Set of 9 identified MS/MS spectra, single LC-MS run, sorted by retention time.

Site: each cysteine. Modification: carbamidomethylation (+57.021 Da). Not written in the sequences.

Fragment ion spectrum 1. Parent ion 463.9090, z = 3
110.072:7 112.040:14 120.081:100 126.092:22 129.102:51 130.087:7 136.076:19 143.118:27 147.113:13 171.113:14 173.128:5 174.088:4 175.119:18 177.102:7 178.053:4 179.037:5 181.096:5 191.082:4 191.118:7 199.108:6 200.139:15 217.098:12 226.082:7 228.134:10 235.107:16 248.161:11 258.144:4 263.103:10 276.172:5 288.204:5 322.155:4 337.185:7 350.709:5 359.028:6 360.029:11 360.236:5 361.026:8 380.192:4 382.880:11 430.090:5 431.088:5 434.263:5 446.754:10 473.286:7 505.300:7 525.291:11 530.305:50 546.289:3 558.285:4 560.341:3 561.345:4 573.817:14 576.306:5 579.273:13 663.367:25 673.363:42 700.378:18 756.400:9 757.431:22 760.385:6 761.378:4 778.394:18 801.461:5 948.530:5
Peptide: [+42.0106]-SNPTFKPSEGKR (99%)
Ion assignments:
m/z 120.081: imm. F
m/z 175.119: y(1)
m/z 226.082: b(2)-H2O
m/z 337.185: y(6)^2
m/z 360.236: y(3)
m/z 382.880: y(10)^3
m/z 525.291: y(9)^2
m/z 573.817: y(10)^2
m/z 576.306: y(5)
m/z 673.363: y(6)
m/z 801.461: y(7)
m/z 948.530: y(8)

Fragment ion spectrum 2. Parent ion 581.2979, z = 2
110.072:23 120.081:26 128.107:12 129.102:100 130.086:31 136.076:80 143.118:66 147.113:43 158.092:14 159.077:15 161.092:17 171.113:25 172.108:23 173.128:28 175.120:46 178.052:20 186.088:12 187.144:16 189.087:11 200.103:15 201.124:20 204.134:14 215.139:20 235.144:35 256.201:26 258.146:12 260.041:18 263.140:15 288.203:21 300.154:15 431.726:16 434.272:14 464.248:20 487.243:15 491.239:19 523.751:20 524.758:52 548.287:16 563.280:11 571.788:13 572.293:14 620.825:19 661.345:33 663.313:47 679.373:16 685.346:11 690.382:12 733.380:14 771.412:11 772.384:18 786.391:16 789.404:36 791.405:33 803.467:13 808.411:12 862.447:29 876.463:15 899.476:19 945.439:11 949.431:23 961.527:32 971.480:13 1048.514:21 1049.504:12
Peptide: IGEAKDELMR (99%)
Ion assignments:
m/z 143.118: a(2)
m/z 158.092: y(1)-NH3
m/z 171.113: b(2)
m/z 175.120: y(1)
m/z 300.154: b(3)
m/z 431.726: y(7)^2
m/z 487.243: y(8)-H2O^2
m/z 524.758: y(9)^2
m/z 548.287: y(4)
m/z 572.293: p-H2O^2
m/z 663.313: y(5)
m/z 791.405: y(6)
m/z 862.447: y(7)
m/z 1048.514: y(9)

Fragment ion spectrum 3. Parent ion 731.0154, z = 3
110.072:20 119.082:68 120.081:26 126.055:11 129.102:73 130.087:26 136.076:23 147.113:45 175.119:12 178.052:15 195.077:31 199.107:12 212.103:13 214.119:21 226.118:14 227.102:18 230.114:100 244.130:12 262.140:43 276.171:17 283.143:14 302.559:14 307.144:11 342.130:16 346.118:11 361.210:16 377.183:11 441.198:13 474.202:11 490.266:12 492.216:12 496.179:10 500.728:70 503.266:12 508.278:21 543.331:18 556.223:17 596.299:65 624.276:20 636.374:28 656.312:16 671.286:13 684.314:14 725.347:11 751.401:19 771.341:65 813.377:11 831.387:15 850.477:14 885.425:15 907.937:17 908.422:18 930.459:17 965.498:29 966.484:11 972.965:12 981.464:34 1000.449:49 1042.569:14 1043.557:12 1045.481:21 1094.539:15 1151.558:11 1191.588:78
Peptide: TQFKENHDPEDVDKFVDK (99%)
Ion assignments:
m/z 110.072: imm. H
m/z 120.081: imm. F
m/z 129.102: y(1)-H2O
m/z 130.087: y(1)-NH3
m/z 147.113: y(1)
m/z 199.107: internal-PE-CO
m/z 212.103: b(2)-H2O
m/z 227.102: internal-PE
m/z 230.114: b(2)
m/z 244.130: y(2)-H2O
m/z 262.140: y(2)
m/z 276.171: internal-FK
m/z 342.130: internal-DPE
m/z 361.210: y(3)
m/z 377.183: b(3)
m/z 441.198: internal-PEDV
m/z 490.266: y(4)-H2O
m/z 492.216: b(8)-NH3^2
m/z 496.179: internal-ENHD
m/z 500.728: b(8)^2
m/z 508.278: y(4)
m/z 556.223: internal-PEDVD
m/z 596.299: y(10)^2
m/z 636.374: y(5)
m/z 671.286: b(11)^2
m/z 725.347: p-NH3^3
m/z 751.401: y(6)
m/z 850.477: y(7)
m/z 885.425: b(7)
m/z 907.937: y(15)^2
m/z 965.498: y(8)
m/z 972.965: y(16)-NH3^2
m/z 981.464: y(16)^2
m/z 1000.449: b(8)
m/z 1094.539: y(9)
m/z 1191.588: y(10)

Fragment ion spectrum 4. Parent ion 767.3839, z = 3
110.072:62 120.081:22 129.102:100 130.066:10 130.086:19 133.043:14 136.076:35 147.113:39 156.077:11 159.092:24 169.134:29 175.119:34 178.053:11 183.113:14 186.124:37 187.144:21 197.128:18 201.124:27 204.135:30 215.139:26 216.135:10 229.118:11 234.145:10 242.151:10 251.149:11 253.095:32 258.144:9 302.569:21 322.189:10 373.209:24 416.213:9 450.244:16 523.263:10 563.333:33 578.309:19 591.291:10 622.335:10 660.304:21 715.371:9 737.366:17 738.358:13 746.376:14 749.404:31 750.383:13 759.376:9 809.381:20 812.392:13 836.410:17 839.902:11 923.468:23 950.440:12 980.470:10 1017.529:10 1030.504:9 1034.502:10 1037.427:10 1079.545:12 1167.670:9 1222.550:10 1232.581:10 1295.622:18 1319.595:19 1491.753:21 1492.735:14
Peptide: HDLSGNGKPVSGDISVDVTSTSK (90%)
Ion assignments:
m/z 110.072: imm. H
m/z 129.102: y(1)-H2O
m/z 130.086: y(1)-NH3
m/z 147.113: y(1)
m/z 159.092: y(3)-H2O^2
m/z 216.135: y(2)-H2O
m/z 234.145: y(2)
m/z 253.095: b(2)
m/z 258.144: internal-LSG
m/z 523.263: y(5)
m/z 622.335: y(6)
m/z 737.366: y(7)
m/z 746.376: y(15)^2
m/z 809.381: b(8)
m/z 839.902: b(17)^2
m/z 923.468: y(9)
m/z 1295.622: y(13)
m/z 1491.753: y(15)

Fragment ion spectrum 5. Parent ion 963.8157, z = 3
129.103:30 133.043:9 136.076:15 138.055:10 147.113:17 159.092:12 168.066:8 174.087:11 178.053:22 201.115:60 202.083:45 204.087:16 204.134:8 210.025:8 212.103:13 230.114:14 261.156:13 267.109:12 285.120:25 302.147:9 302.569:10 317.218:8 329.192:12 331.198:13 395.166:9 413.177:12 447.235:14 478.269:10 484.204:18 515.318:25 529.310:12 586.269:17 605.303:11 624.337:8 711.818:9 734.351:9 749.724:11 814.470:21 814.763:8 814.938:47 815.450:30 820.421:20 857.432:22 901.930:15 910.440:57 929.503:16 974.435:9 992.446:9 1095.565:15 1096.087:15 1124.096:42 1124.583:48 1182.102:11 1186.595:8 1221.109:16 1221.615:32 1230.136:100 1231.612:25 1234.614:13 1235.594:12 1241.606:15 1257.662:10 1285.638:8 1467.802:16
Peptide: NSTQPDGPATTGHGTPIAEKDATLTVGPR (90%)
Ion assignments:
m/z 174.087: a(2)
m/z 202.083: b(2)
m/z 285.120: b(3)-H2O
m/z 329.192: y(3)
m/z 413.177: b(4)-H2O
m/z 529.310: y(5)
m/z 711.818: b(15)^2
m/z 814.470: y(8)
m/z 929.503: y(9)
m/z 1095.565: y(22)^2
m/z 1124.096: y(23)^2
m/z 1221.109: y(25)-H2O^2
m/z 1221.615: y(25)-NH3^2
m/z 1230.136: y(25)^2
m/z 1231.612: b(25)^2
m/z 1257.662: y(12)
m/z 1285.638: y(26)-NH3^2
m/z 1467.802: y(14)

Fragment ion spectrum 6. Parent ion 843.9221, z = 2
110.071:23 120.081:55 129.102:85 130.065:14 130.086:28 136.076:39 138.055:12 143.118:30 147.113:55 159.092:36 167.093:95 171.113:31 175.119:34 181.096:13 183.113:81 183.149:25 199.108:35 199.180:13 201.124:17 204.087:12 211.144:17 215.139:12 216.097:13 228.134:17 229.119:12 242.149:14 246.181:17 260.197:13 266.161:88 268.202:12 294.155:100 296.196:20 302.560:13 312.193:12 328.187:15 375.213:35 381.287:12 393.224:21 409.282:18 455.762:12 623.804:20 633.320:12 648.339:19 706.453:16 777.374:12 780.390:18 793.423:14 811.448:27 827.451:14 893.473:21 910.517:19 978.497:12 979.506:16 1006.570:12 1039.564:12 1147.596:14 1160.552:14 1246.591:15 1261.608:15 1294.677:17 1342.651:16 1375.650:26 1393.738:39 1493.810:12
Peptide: TPINTDEELNNWLK (90%)
Ion assignments:
m/z 129.102: y(1)-H2O
m/z 130.086: y(1)-NH3
m/z 147.113: y(1)
m/z 159.092: imm. W
m/z 171.113: a(2)
m/z 181.096: b(2)-H2O
m/z 199.108: b(2)
m/z 260.197: y(2)
m/z 312.193: b(3)
m/z 1160.552: y(9)
m/z 1261.608: y(10)
m/z 1375.650: y(11)

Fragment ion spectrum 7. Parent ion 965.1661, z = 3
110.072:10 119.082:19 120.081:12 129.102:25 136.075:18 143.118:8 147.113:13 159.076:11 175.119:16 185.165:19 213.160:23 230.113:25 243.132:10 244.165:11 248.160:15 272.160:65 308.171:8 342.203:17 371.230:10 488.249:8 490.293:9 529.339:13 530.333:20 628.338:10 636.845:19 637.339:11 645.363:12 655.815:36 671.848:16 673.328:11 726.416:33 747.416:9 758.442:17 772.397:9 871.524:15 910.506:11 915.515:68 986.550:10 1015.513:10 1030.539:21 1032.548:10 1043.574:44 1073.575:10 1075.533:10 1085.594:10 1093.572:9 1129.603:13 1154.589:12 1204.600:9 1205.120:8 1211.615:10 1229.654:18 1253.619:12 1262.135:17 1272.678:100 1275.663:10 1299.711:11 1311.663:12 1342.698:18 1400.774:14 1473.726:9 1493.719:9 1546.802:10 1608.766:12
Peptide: TGIVDTENGQVEHLTGIVDPASGLIETK (99%)
Ion assignments:
m/z 110.072: imm. H
m/z 129.102: y(1)-H2O
m/z 147.113: y(1)
m/z 159.076: b(2)
m/z 244.165: a(3)
m/z 248.160: y(2)
m/z 272.160: b(3)
m/z 371.230: b(4)
m/z 490.293: y(4)
m/z 747.416: y(7)
m/z 915.515: y(9)
m/z 1030.539: y(10)
m/z 1032.548: y(20)^2
m/z 1129.603: y(11)
m/z 1204.600: y(23)^2
m/z 1253.619: y(24)-NH3^2
m/z 1262.135: y(24)^2
m/z 1299.711: y(13)
m/z 1311.663: y(25)^2
m/z 1400.774: y(14)
m/z 1493.719: b(14)

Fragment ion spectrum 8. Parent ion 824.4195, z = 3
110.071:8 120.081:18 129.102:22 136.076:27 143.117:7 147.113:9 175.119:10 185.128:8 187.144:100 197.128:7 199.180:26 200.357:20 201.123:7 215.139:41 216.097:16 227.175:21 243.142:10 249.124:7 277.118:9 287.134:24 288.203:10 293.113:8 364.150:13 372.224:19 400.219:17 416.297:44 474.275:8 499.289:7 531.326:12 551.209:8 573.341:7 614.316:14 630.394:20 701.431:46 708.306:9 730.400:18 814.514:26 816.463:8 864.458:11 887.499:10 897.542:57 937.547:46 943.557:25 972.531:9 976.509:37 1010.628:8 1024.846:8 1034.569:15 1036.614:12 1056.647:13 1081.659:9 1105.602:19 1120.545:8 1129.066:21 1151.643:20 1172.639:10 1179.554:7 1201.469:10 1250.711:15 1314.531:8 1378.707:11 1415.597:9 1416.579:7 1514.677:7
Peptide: TLADDIDHYNQELEIAVDLRK (99%)
Ion assignments:
m/z 110.071: imm. H
m/z 129.102: y(1)-H2O
m/z 136.076: imm. Y
m/z 147.113: y(1)
m/z 187.144: a(2)
m/z 197.128: b(2)-H2O
m/z 215.139: b(2)
m/z 416.297: y(3)
m/z 531.326: y(4)
m/z 630.394: y(5)
m/z 701.431: y(6)
m/z 708.306: b(12)^2
m/z 814.514: y(7)
m/z 864.458: y(14)^2
m/z 943.557: y(8)
m/z 1056.647: y(9)
m/z 1120.545: y(19)-NH3^2
m/z 1129.066: y(19)^2
m/z 1415.597: b(12)

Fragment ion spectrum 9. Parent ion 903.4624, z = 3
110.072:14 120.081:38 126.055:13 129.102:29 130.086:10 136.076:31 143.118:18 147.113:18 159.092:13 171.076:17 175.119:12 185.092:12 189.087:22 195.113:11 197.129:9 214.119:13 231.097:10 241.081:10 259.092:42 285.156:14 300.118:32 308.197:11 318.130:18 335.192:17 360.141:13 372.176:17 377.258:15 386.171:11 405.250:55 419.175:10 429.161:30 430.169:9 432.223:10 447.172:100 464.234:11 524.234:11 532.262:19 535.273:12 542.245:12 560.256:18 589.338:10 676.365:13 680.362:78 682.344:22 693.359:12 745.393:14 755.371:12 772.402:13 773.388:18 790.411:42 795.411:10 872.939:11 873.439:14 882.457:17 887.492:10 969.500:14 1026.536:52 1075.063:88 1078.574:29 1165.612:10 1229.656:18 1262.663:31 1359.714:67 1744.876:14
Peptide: STEEIPPPLPSSNPPSPVTVFAESTK (99%)
Ion assignments:
m/z 120.081: imm. F
m/z 129.102: y(1)-H2O
m/z 130.086: y(1)-NH3
m/z 147.113: y(1)
m/z 171.076: b(2)-H2O
m/z 185.092: internal-PS
m/z 189.087: b(2)
m/z 195.113: internal-PP
m/z 197.129: internal-PV
m/z 231.097: internal-TE
m/z 241.081: internal-EE-H2O
m/z 259.092: internal-EE
m/z 300.118: b(3)-H2O
m/z 308.197: internal-IPP
m/z 318.130: b(3)
m/z 335.192: y(3)
m/z 360.141: internal-TEE
m/z 372.176: internal-EEI
m/z 405.250: internal-IPPP
m/z 419.175: a(4)
m/z 429.161: b(4)-H2O
m/z 447.172: b(4)
m/z 464.234: y(4)
m/z 532.262: a(5)
m/z 535.273: y(5)
m/z 542.245: b(5)-H2O
m/z 560.256: b(5)
m/z 589.338: internal-PPPLPS
m/z 680.362: y(13)^2
m/z 682.344: y(6)
m/z 872.939: y(17)^2
m/z 873.439: y(17)^2 iso1
m/z 882.457: y(8)
m/z 969.500: y(19)-NH3^2
m/z 1026.536: y(20)^2
m/z 1075.063: y(21)^2
m/z 1078.574: y(10)
m/z 1165.612: y(11)
m/z 1262.663: y(12)
m/z 1359.714: y(13)
m/z 1744.876: y(17)

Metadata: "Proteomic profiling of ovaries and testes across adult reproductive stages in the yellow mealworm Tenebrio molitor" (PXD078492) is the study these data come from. Organism: Tenebrio molitor. The sample: material: ovary; time: 1 days post-eclosion. The enzyme used for digestion was trypsin. MS2 spectra: HCD, acquired on Q Exactive HF.